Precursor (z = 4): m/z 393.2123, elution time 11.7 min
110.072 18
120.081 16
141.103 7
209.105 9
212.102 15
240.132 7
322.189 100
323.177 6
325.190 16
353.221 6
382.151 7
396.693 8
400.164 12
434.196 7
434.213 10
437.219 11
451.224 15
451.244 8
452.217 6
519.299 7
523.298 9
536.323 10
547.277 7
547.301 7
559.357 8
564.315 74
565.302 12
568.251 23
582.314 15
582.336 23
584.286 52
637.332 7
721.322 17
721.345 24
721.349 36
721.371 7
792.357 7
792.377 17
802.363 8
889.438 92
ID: EKPNLVPAHFDFR - 0.99
Modified residues: none
Mass error: +6.4 ppm
Matched intensity: 71%
Backbone bonds with an ion: 6 of 12
Source protein: Cytochrome c oxidase subunit Vb (A0A0K0EDP2)
Precursor neutral mass: 1568.820 Da
Order not fixed by the main ion series: E1-V6, F12-R13
Identified fragments: immonium H at 110.072 | immonium F at 120.081 | AH internal at 209.105 | PN internal at 212.102 | b2-H2O at 240.132 | y2 at 322.189 | PNL internal at 325.190 | y6 2+ at 396.693 | HFD internal at 400.164 | y3 at 437.219 | b4-H2O at 451.224 | b4-NH3 at 452.217 | b5-H2O at 564.315 | b5-NH3 at 565.302 | PAHFD internal at 568.251 | y4 at 584.286 | y5 at 721.345 | y6 at 792.377 | y7 at 889.438

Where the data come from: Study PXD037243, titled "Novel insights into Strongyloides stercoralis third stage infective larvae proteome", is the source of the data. Sample: Strongyloides stercoralis. The sample: material: infective third-stage larvae (iL3); time: 3 days agar plate culture; extract: RapiGest SF in TEAB lysate, tryptic digest. The protein sample was treated with trypsin for digestion. Mass spectrometer used: TripleTOF 5600.